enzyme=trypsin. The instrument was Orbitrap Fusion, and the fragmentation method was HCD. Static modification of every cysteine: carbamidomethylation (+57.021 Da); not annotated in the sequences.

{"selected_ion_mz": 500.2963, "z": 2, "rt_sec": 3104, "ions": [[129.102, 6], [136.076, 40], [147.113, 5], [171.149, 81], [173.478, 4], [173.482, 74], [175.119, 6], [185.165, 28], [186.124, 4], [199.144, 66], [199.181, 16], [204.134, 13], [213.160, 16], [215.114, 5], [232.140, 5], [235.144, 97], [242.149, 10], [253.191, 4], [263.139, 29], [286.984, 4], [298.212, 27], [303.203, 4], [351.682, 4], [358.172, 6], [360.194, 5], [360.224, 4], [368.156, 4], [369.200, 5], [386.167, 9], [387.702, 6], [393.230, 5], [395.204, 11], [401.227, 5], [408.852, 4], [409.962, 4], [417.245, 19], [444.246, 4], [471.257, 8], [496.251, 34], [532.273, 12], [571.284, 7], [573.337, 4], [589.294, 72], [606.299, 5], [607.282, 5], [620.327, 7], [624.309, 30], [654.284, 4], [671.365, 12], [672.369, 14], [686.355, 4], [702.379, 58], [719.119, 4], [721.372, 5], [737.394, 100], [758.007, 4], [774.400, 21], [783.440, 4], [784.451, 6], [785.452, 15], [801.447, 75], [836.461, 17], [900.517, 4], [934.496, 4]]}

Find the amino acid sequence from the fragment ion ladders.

In neutral form, the 2+ precursor at m/z 500.2963 has a mass of 998.578 Da.

y series, C-terminal residue first, counted from water plus a proton (19.018):
y1 147.113: +128.095 = K
y2 204.134: +57.021 = G
y3 303.203: +99.069 = V
y4 360.224: +57.021 = G
y5 417.245: +57.021 = G
y6 532.273: +115.028 = possibly D
y7 589.294: +57.021 = G
y8 702.379: +113.085 = L/I
y9 801.447: +99.068 = V
y10 900.517: +99.070 = V
Spacing between the final y ion and MH+: 99.07 = V

With a proton (1.007) as the starting point, the b ladder from the N-terminus reads:
b2 199.144: +198.137 = possibly V + V
b3 298.212: +99.068 = V

These singly charged ions give only part of the sequence: VVVLG<gap 115.028>GGVGK. Any L could be I.

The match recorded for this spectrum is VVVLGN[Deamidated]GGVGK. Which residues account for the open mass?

Gap 115.028 -> N[Deamidated] (115.027)
Calculated mass 998.576 Da; observed 998.578 Da.

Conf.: high
Fragment assignments: 147.113: y1 +K, 204.134: y2 +G, 303.203: y3 +V, 360.224: y4 +G, 417.245: y5 +G, 532.273: y6 +N[Deamidated], 589.294: y7 +G, 702.379: y8 +L, 801.447: y9 +V, 401.227: y9 2+, 900.517: y10 +V, 199.144: b2 +VV, 298.212: b3 +V, 129.102: y1-H2O, 186.124: y2-H2O, 171.149: a2